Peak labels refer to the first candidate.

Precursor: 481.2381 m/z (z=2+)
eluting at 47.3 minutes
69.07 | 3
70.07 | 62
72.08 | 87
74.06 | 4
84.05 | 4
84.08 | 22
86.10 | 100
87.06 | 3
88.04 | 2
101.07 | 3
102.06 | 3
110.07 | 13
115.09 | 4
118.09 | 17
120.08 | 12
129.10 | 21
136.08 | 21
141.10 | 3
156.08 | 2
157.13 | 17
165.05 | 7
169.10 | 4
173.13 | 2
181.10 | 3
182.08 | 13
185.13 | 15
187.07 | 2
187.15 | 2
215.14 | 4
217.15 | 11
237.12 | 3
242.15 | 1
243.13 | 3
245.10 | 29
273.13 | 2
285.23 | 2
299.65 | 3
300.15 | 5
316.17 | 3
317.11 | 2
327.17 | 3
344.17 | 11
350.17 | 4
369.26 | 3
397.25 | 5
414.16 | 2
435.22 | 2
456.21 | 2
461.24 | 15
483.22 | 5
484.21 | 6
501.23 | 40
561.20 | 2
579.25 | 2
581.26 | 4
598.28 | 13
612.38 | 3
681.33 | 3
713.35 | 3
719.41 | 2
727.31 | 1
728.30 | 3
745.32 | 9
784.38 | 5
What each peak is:
86.10,imm L/I
72.08,imm V
70.07,imm P
501.23,b5+
245.10,internal-PM(+15.99)
118.09,y1+
157.13,a2+
185.13,b2+
461.24,y4+
598.28,b6+
217.15,y2+
344.17,internal-PM(+15.99)V
745.32,b7+
484.21,b5-NH3+
397.25,y4-CH4SO+
483.22,b5-H2O+
784.38,y8-CH4SO+
300.15,b3+
581.26,b6-NH3+
728.30,b7-NH3+
87.06,imm N
713.35,y7-CH4SO+
187.07,internal-AD
317.11,internal-DSN
414.16,internal-DSNP
88.04,imm D
727.31,b7-H2O+
Suggested sequence: IADSNPM(+15.99)VV
Estimated probability: 99%
Modified residues: oxidation on M7
Molecular formula: C40H68N10O15S
Matched intensity: 71%
Bond coverage: 6 of 8
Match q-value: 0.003
Protein match: AP-2 complex subunit beta (AP2B1, P63010)
Protein positions: 169-177
Protein's organism: Homo sapiens
Order not shown by the fragments: I1-A2, S4-N5

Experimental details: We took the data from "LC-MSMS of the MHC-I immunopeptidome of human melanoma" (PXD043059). Organism: Homo sapiens. The study maps the MHC class I immunopeptidome of human melanoma to identify tumor antigens for immunotherapy. HLA class I-bound peptides were immunopurified and sequenced by LC-MS/MS, and the peptides were identified against sample-specific databases built from RNA-sequencing. The deposited runs come from several melanoma samples (cell lines or tumor tissues), each injected once or twice, with no treatment groups. Recorded for this sample: extract: MHC class I immunoprecipitated peptides. Data were acquired on peptides that had not been treated with a protease. Spectrometer: orbitrap.